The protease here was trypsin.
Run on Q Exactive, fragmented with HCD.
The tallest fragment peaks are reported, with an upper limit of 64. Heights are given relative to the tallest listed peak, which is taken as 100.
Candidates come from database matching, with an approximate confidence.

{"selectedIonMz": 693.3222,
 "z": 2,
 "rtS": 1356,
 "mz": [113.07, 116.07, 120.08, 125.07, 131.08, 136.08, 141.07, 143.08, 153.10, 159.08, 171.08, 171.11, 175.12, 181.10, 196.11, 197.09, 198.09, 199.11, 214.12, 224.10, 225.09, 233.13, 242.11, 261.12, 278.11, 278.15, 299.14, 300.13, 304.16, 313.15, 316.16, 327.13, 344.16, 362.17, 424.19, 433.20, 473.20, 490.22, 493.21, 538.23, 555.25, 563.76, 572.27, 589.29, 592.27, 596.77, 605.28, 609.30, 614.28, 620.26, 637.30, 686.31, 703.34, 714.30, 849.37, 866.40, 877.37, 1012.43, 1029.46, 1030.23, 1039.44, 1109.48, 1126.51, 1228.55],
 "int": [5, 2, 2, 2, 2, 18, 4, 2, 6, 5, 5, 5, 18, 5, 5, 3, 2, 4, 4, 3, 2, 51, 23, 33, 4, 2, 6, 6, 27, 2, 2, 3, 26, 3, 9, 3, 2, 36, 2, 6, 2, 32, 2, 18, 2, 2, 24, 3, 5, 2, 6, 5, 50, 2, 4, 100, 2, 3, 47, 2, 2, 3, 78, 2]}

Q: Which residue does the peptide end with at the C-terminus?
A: The residue is arginine (R).

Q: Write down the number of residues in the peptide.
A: The peptide is 12 residues long.

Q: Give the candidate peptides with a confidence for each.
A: ASTPYYNVGEER (confidence 0.99)

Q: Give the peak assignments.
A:
mz,ion
131.08,a2
136.08,immonium Y
141.07,b2-H2O
159.08,b2
171.11,TP-CO internal
175.12,y1
181.10,TP-H2O internal
199.11,TP internal
214.12,NV internal
233.13,PY-CO internal
242.11,b3-H2O
261.12,PY internal
278.11,YN internal
299.14,YY-CO internal
304.16,y2
327.13,YY internal
344.16,TPY-H2O internal
362.17,TPY internal
424.19,PYY internal
433.20,y3
473.20,y4-NH3
490.22,y4
538.23,PYYN internal
555.25,y9-NH3^2+
563.76,y9^2+
572.27,y5-NH3
589.29,y5
605.28,y10-H2O^2+
614.28,y10^2+
637.30,PYYNV internal
686.31,y6-NH3
703.34,y6
849.37,y7-NH3
866.40,y7
1012.43,y8-NH3
1029.46,y8
1109.48,y9-NH3
1126.51,y9

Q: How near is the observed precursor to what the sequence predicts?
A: Calc. m/z 693.3202, error +2.8 ppm.

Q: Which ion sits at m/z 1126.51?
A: Ion y9 is the peak at m/z 1126.51: the last 9 residues (PYYNVGEER), charge 1+.

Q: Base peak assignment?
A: m/z 866.40 is assigned as y7, that is, the last 7 residues (YNVGEER), charge 1+.